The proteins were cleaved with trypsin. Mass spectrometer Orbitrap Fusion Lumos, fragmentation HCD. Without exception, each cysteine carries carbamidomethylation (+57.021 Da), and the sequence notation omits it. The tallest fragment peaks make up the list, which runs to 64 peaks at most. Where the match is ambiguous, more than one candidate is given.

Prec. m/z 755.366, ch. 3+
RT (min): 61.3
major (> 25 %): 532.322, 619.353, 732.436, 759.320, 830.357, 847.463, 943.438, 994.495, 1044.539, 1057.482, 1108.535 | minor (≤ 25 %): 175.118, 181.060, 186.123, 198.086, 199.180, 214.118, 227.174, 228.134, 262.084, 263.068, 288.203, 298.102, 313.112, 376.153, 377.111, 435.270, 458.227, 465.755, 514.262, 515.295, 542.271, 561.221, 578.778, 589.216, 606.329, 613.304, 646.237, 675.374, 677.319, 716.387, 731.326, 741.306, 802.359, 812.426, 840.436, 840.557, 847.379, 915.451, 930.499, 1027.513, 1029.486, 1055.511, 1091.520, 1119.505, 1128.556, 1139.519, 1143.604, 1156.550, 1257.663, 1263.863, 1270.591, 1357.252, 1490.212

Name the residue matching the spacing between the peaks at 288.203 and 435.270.
The gap is 147.067, which matches phenylalanine (F), residue mass 147.068.

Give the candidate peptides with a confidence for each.
1. GCSFHGLALNVNM(ox)DLSPFLR [0.99]

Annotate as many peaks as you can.
175.118 y1, 186.123 NV-CO internal, 214.118 NV internal, 228.134 LN internal, 262.084 NM(ox) internal, 263.068 M(ox)D internal, 288.203 y2, 376.153 M(ox)DL internal, 377.111 NM(ox)D internal, 435.270 y3, 515.295 y4-NH3, 532.322 y4, 561.221 a5, 578.778 b11^2, 589.216 b5, 619.353 y5, 646.237 b6, 731.326 a7, 732.436 y6, 741.306 b7-H2O, 759.320 b7, 802.359 a8, 830.357 b8, 847.463 y7, 915.451 a9, 930.499 y8-CH4SO, 943.438 b9, 994.495 y8, 1029.486 a10, 1044.539 y9-CH4SO, 1057.482 b10, 1091.520 y9-NH3, 1108.535 y9, 1128.556 a11, 1139.519 b11-NH3, 1143.604 y10-CH4SO, 1156.550 b11, 1270.591 b12

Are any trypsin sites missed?
There are none.

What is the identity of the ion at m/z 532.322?
Identity of m/z 532.322: y4 - the last 4 residues (PFLR), charge 1+.

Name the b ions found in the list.
b5, b6, b7, b8, b9, b10, b11 and b12.

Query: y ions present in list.
y1, y2, y3, y4, y5, y6, y7, y8 and y9.